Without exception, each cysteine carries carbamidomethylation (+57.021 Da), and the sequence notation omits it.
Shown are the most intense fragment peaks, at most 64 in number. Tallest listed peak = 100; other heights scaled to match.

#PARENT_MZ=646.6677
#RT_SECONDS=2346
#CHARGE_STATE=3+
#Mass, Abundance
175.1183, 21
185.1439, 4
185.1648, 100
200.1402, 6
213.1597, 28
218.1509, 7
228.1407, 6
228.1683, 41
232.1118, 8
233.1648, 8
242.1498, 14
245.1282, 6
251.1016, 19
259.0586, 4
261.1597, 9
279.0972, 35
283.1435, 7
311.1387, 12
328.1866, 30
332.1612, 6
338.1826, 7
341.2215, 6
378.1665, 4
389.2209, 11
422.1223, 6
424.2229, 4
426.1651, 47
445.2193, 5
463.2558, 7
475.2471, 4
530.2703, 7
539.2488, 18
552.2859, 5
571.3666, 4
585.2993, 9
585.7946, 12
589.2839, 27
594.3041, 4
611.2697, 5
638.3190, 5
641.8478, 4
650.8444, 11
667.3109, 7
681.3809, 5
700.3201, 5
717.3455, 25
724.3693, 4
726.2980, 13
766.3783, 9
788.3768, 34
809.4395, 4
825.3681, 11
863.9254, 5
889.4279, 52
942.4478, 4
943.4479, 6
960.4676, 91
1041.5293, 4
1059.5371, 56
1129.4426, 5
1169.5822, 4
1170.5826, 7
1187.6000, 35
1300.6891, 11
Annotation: 175.12 y1+, 338.18 y2+, 475.25 y3+, 589.28 y5+, 717.35 y6+, 788.38 y7+, 889.43 y8+, 445.22 y8++, 960.47 y9+, 1059.54 y10+, 530.27 y10++, 1187.60 y11+, 594.30 y11++, 1300.69 y12+, 650.84 y12++, 724.37 y13++, 213.16 b2+, 328.19 b3+, 638.32 b5+, 700.32 y6-NH3+, 942.45 y9-H2O+, 943.45 y9-NH3+, 1041.53 y10-H2O+, 1169.58 y11-H2O+, 1170.58 y11-NH3+, 585.30 y11-H2O++, 585.79 y11-NH3++, 641.85 y12-H2O++, 185.16 a2+, 233.16 internal FL-CO, 242.15 internal LQ, 251.10 internal DY-CO, 261.16 internal FL, 279.10 internal DY, 283.14 internal YF-CO, 311.14 internal YF, 341.22 internal LQV, 378.17 internal VDY, 389.22 internal FLQ, 424.22 internal YFL, 426.17 internal DYF, 539.25 internal DYFL, 552.29 internal YFLQ
Peptide: LVDYFLQVATAQGGHYR
Estimated confidence: high
Modifications: none | Elemental formula: C89H132N24O25 | Error: +0.9 ppm | Cleavages seen: 14 of 16 | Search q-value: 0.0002 | Protein's organism: Equus caballus | Neutral mass: 1936.981 Da

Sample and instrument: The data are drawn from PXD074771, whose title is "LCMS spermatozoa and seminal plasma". Origin (species): Equus caballus. Paired proteomic comparison of seminal plasma and spermatozoa fractions obtained from the same ejaculates of adult stallions. The aim is to compare abundance-based functional specialization between the two semen compartments. Conditions of this sample: material: spermatozoa (semen pellet). Protein digestion was performed with trypsin. Instrument: Q Exactive HF; fragmentation: HCD.